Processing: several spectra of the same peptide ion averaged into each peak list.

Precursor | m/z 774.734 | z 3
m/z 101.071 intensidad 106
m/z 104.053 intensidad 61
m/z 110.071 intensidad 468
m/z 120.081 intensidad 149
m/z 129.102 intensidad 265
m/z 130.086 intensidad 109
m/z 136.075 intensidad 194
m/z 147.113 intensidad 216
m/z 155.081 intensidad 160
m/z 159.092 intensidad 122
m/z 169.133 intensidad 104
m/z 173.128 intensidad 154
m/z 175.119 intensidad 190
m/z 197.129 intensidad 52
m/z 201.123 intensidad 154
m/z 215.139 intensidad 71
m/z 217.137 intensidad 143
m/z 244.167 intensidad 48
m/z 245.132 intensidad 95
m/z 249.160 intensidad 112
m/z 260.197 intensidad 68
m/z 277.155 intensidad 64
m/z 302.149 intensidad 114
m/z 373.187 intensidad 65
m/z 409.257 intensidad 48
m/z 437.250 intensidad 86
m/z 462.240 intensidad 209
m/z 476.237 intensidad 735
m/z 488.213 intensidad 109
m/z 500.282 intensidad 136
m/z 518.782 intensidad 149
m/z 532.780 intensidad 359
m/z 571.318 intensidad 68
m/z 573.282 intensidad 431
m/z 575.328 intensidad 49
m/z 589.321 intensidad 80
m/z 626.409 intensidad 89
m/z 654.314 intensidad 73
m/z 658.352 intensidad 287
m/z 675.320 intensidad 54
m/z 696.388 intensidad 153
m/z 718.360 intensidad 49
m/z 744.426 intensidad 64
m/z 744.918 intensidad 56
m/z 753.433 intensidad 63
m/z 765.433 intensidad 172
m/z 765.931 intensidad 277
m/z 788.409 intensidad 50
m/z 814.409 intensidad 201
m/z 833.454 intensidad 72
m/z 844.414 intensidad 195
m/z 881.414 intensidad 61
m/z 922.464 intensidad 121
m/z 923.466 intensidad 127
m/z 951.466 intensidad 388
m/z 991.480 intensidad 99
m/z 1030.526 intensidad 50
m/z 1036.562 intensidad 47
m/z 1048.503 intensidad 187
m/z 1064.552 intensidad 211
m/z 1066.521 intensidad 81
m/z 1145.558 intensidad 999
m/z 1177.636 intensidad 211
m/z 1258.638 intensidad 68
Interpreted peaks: 175.119 -> y1 +R; 500.282 -> y4 +PVE; 571.318 -> y5 +A; 658.352 -> y6 +S; 844.414 -> y8 +AD; 991.480 -> y9 +F; 1048.503 -> y10 +G; 1145.558 -> y11 +P; 573.282 -> y11^2+; 1258.638 -> y12 +I; 277.155 -> b2 +LY; 814.409 -> b7; 951.466 -> b8 +H; 476.237 -> b8^2+; 1064.552 -> b9 +I; 532.780 -> b9^2+; 1177.636 -> b10 +I; 589.321 -> b10^2+; 249.160 -> a2; 923.466 -> a8; 1036.562 -> a9; 155.081 -> PG internal; 169.133 -> PV-CO internal; 173.128 -> SL-CO internal; 197.129 -> PV internal; 201.123 -> SL internal; 302.149 -> PGF internal; 373.187 -> PGFA internal; 488.213 -> PGFAD internal; 110.071 -> H immonium; 120.081 -> F immonium; 136.075 -> Y immonium
Assignment: LYAHSLEHIIPGFADSAPVER
Probability correct: 0.99
Alternatives: n/a
Formula: C106H160N28O31
Calculated mass: 2321.1804 Da
Share of listed intensity explained: 68%
Bond coverage: 12 of 20
Source protein: Protein FixC (fixC, P68644)
Order not fixed by the main ion series: L1-Y2, A3-E7, A14-D15, P18-E20

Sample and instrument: Species: Escherichia coli. Fragmentation was done with HCD.